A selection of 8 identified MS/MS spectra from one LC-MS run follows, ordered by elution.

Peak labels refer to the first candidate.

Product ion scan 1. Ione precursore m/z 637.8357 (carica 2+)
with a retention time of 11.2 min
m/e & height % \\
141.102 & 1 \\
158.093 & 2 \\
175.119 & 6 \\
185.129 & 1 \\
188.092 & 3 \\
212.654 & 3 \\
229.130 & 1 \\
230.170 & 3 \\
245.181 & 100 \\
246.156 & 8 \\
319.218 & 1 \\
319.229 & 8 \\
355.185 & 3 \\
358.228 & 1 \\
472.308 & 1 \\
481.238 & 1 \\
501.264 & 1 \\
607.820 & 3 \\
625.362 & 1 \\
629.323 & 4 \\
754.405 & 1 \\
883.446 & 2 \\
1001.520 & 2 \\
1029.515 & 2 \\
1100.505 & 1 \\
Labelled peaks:
158.093: y1-NH3
175.119: y1
229.130: y2-NH3
230.170: whole tag
246.156: y2
358.228: b1
625.362: b3-NH3
629.323: p-NH3²⁺
754.405: b4-NH3
883.446: b5-NH3
1001.520: a6
1029.515: b6
Possible identities:
#1 (tmt)-QRQEEEAR (90%)
Monoisotopic mass: 1273.6578 Da
Error: -0.7 ppm
Protein match: 26S proteasome non-ATPase regulatory subunit 4 (Psmd4, O35226)
Location: 229-236

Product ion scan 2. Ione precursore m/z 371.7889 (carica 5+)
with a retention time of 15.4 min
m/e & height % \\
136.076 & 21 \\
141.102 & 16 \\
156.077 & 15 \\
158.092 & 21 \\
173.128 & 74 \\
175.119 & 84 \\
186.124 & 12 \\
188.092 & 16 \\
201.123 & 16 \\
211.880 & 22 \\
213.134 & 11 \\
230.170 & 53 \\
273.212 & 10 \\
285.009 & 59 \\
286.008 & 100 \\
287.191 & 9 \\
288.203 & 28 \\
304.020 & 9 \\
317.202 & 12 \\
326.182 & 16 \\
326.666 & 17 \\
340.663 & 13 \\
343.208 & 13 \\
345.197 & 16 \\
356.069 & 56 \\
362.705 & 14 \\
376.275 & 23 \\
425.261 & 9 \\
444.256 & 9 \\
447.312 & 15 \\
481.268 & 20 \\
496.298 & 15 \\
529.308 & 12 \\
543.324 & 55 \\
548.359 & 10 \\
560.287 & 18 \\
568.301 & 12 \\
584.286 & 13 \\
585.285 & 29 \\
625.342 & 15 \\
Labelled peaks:
158.092: y1-NH3
175.119: y1
213.134: y3²⁺
230.170: whole tag
288.203: y2
317.202: a1
340.663: b4-NH3²⁺
345.197: b1
425.261: y3
496.298: y4
560.287: b3
625.342: y5
Possible identities:
#1 (tmt)-DTNHGPQNHEAHLR (99%)
Monoisotopic mass: 1853.9084 Da
Error: -0.1 ppm
Protein match: Cytosolic 10-formyltetrahydrofolate dehydrogenase (Aldh1l1, Q8R0Y6)
Location: 743-756

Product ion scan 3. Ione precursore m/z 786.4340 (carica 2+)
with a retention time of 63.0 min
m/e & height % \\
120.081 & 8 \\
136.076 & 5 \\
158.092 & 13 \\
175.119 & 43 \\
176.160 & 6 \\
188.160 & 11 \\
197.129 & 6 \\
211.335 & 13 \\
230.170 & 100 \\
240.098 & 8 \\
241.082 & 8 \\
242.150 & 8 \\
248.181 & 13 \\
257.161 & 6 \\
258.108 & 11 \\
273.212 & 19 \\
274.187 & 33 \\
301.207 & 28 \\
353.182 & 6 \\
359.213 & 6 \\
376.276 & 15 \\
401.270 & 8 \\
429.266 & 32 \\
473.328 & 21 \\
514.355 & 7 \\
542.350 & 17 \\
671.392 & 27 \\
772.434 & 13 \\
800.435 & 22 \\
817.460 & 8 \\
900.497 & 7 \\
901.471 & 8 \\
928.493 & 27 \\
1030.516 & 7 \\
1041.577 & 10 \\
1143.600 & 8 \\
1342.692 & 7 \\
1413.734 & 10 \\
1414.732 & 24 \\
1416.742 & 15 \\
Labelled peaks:
158.092: y1-NH3
175.119: y1
230.170: whole tag
240.098: int(EQ-H2O)
242.150: int(QL)
257.161: y2-NH3
258.108: int(EQ)
273.212: a1
274.187: y2
301.207: b1
401.270: a2
429.266: b2
514.355: a3
542.350: b3
671.392: b4
772.434: y6
800.435: b5
900.497: a6
901.471: y7
928.493: b6
1030.516: y8
1041.577: b7
1143.600: y9
Possible identities:
#1 (tmt)-AQLEEQLQEVR (99%)
Monoisotopic mass: 1570.8518 Da
Error: +1.1 ppm
Protein match: Epidermal growth factor receptor substrate 15 (Eps15, P42567)
Location: 406-416

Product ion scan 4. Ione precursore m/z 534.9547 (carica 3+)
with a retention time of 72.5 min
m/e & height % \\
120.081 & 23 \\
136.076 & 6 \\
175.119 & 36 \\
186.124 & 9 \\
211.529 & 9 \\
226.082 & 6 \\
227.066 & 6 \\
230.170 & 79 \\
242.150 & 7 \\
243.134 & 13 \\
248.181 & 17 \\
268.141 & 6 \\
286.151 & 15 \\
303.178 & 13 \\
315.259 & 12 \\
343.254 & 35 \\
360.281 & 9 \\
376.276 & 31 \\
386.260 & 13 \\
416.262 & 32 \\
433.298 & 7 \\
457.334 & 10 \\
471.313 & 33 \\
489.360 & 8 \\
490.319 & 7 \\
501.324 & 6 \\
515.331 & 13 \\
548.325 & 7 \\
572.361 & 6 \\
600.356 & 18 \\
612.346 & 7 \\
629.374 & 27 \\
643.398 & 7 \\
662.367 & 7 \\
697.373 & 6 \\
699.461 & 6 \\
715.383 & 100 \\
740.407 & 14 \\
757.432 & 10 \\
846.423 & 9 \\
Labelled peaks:
175.119: y1
230.170: whole tag
242.150: int(LQ)
286.151: y2-NH3
303.178: y2
315.259: a1
343.254: b1
416.262: y3
471.313: b2
515.331: y4
572.361: a3
600.356: b3
612.346: y5-NH3
629.374: y5
697.373: b4-H2O
715.383: b4
740.407: y6-NH3
757.432: y6
846.423: b5
Possible identities:
#1 (tmt)-LQEDMQNVLQR (99%)
Monoisotopic mass: 1601.8398 Da
Error: +1.5 ppm
Protein match: Acyl-CoA-binding domain-containing protein 5 (Acbd5, Q5XG73)
Location: 433-443

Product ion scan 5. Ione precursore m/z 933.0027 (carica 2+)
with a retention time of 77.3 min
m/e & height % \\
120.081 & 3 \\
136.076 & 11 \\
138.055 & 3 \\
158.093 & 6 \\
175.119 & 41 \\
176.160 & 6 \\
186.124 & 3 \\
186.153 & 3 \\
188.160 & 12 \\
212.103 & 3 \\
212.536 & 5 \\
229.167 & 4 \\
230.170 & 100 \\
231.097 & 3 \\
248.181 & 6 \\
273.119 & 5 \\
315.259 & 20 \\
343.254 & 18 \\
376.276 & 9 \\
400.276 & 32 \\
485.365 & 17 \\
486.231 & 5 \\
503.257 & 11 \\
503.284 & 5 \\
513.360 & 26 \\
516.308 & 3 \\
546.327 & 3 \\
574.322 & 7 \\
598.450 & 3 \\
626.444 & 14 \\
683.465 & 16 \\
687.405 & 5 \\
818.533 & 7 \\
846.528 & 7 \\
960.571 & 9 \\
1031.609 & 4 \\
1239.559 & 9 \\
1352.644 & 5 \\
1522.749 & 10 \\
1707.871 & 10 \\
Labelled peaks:
136.076: Imm-Y
158.093: y1-NH3
175.119: y1
230.170: whole tag
231.097: int(TE)
273.119: y2-NH3
315.259: a1
343.254: b1
400.276: b2
485.365: a3
486.231: y4-NH3
503.257: y4
513.360: b3
598.450: a4
626.444: b4
683.465: b5
818.533: a6
846.528: b6
960.571: b7
1031.609: b8
1239.559: y11
1352.644: y12
1522.749: y14
Possible identities:
#1 (tmt)-IGLLGYNATTENVDR (99%)
Monoisotopic mass: 1863.9893 Da
Error: +0.8 ppm
Protein match: Alanine--glyoxylate aminotransferase (Agxt, O35423)
Location: 383-397

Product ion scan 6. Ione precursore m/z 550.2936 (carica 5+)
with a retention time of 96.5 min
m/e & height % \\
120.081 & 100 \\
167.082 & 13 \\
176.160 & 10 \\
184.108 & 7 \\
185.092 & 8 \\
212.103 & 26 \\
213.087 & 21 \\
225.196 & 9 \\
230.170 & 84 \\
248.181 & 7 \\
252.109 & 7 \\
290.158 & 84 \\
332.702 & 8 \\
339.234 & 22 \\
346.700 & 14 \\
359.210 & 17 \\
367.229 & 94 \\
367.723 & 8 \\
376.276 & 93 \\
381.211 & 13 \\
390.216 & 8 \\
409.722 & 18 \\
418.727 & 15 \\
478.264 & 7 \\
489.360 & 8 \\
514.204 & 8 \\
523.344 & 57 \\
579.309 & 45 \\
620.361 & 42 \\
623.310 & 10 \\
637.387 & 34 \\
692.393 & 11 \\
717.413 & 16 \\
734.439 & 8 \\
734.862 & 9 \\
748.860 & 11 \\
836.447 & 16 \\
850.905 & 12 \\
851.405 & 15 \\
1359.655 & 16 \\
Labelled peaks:
120.081: Imm-F
167.082: int(SP-H2O)
184.108: int(PN-CO)
185.092: int(SP)
212.103: int(PN)
213.087: int(PD)
230.170: whole tag
252.109: int(NH)
290.158: b3²⁺
339.234: a1
346.700: b4²⁺
359.210: y4-NH3²⁺
367.229: b1
367.723: y4²⁺
376.276: y1
381.211: b5-H2O²⁺
390.216: b5²⁺
409.722: b6-H2O²⁺
418.727: b6²⁺
514.204: int(FDNH)
523.344: y2
579.309: b3
620.361: y3-NH3
623.310: b9²⁺
637.387: y3
692.393: b4
717.413: y4-NH3
734.439: y4
748.860: b11²⁺
836.447: b6
850.905: b13²⁺
851.405: b13²⁺+i
1359.655: b10
Possible identities:
#1 (tmt)-HPDLSGFFDNHFGLISPNFK(tmt) (99%)
Monoisotopic mass: 2746.4273 Da
Error: +1.6 ppm

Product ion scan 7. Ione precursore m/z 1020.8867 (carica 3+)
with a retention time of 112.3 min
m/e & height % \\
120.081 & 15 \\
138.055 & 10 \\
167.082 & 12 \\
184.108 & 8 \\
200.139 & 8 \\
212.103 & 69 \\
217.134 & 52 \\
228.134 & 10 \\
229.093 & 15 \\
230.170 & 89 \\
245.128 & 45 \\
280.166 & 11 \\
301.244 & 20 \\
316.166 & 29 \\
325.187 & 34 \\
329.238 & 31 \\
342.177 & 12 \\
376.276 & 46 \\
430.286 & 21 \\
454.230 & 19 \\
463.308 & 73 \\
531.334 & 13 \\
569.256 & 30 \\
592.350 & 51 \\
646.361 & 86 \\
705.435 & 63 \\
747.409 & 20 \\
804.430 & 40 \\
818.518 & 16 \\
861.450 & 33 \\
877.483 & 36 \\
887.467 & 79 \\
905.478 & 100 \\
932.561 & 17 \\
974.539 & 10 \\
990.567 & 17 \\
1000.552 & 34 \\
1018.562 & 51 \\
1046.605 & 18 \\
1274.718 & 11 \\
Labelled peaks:
120.081: Imm-F
184.108: int(PN-CO)
200.139: int(NL-CO)
212.103: int(PN)
217.134: int(PF-CO)
228.134: int(NL)
229.093: int(NN)
230.170: whole tag
245.128: int(PF)
301.244: a1
316.166: int(PFA)
325.187: int(PNL)
329.238: b1
342.177: int(INN)
376.276: y1
430.286: b2
454.230: int(PNLE)
463.308: y2
531.334: b3
569.256: int(PNLED)
592.350: y3
646.361: b4
705.435: y4
747.409: b5
804.430: b6
818.518: y5
877.483: a7
887.467: b7-H2O
905.478: b7
932.561: y6
990.567: a8
1000.552: b8-H2O
1018.562: b8
1046.605: y7
1274.718: y9
Possible identities:
#1 (tmt)-VTTDTGTIPFAPNLEDINNILESK(tmt) (99%)
Monoisotopic mass: 3059.6432 Da
Error: -1.6 ppm
Protein match: Cordon-bleu protein-like 1 (Cobll1, Q3UMF0)
Location: 911-934

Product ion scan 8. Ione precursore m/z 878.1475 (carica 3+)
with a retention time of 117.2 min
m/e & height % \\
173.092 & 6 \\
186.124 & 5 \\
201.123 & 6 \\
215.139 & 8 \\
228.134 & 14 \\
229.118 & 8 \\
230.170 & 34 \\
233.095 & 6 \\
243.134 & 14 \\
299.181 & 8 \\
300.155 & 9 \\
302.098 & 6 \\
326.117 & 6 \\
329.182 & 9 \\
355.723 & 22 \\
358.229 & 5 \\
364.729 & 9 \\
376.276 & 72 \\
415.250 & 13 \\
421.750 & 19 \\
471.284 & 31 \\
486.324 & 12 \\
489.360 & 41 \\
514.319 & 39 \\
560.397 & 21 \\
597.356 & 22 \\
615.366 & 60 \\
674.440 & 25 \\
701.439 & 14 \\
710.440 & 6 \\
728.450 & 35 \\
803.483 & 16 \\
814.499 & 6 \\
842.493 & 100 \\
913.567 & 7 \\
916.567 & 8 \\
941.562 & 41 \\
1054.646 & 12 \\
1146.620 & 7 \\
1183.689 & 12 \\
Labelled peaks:
173.092: int(TA)
201.123: int(VT)
215.139: int(TL)
228.134: int(LN)
229.118: int(DL)
230.170: whole tag
233.095: int(MT)
243.134: int(LE)
302.098: int(ADD)
329.182: int(TLN)
358.229: b2
376.276: y1
415.250: b3
486.324: a4
489.360: y2
514.319: b4
560.397: y3
597.356: b5-H2O
615.366: b5
674.440: y4
710.440: b6-H2O
728.450: b6
803.483: y5
814.499: a7
842.493: b7
913.567: a8
916.567: y6
941.562: b8
1054.646: b9
1146.620: y8
1183.689: b10
Possible identities:
#1 (tmt)-GAGVTLNVLEMTADDLENALK(tmt) (99%)
Monoisotopic mass: 2631.4195 Da
Error: +0.4 ppm

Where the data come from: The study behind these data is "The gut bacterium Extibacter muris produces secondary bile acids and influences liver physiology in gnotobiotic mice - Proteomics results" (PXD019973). Sample source (organism): Mus musculus. Experimental condition: material: liver. For digestion, trypsin was used. Mass spectrometer used: Q Exactive HF.